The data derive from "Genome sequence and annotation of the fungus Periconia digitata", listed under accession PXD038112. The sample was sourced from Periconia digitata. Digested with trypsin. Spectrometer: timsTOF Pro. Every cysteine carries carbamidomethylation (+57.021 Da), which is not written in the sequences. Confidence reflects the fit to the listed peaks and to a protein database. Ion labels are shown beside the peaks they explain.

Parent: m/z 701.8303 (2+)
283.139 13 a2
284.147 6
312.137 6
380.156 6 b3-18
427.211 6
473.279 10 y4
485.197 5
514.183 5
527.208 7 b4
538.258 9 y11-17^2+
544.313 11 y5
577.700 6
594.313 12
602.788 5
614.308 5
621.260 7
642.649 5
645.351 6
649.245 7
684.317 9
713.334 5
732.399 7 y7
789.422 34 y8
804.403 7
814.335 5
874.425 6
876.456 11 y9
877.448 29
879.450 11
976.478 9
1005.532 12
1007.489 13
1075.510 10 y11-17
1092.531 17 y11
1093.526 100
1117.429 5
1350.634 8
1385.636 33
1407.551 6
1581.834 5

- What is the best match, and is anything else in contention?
    YFSESGSTAANLR [0.99]

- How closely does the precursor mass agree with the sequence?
  The m/z should be 701.8335 in theory, so the error is -4.6 ppm.

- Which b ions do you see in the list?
  b4.

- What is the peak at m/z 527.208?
  The signal at m/z 527.208 is annotated b4: the first 4 residues (YFSE), charge 1+.